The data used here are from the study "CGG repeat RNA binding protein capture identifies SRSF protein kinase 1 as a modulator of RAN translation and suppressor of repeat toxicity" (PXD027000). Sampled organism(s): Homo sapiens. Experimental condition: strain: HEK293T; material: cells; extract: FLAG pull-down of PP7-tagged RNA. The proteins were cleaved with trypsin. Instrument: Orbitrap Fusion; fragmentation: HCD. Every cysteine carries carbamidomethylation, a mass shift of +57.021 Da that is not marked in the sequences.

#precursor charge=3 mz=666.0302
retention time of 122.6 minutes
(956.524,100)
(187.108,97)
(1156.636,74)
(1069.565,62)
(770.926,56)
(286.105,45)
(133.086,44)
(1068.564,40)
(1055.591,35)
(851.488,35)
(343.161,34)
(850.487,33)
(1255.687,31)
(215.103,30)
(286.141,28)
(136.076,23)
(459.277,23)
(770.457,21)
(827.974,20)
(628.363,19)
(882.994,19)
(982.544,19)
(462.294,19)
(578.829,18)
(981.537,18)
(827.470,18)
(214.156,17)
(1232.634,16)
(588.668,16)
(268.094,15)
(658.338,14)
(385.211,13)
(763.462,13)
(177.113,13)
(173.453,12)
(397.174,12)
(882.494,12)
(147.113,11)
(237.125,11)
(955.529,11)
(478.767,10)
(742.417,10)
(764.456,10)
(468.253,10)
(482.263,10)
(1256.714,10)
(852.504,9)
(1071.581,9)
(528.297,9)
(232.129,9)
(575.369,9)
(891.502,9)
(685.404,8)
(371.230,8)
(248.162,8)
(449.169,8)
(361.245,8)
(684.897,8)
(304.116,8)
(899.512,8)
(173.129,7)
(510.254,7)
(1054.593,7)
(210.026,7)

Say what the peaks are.
- y6, 770.457
- y7, 899.512
- y8, 956.524
- y8^2, 478.767
- y9, 1055.591
- y9^2, 528.297
- y10, 1156.636
- y10^2, 578.829
- y11, 1255.687
- y11^2, 628.363
- y12^2, 684.897
- y13^2, 742.417
- y14^2, 770.926
- y15^2, 827.470
- y16^2, 891.502
- b2, 215.103
- b3, 343.161
- y16-18^2, 882.494
- y16-17^2, 882.994
- a2, 187.108
- int IGD, 286.141
- int GDIV, 385.211
- y12^2 M+1, 685.404
- y15^2 M+1, 827.974

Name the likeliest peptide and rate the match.
DVQIGDIVTVGECR(+6)PLSK(+4) (0.99)

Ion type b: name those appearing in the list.
b2 and b3.

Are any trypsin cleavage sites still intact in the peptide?
None present.

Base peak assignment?
That peak, m/z 956.524, is y8: the last 8 residues (GECRPLSK), charge 1+.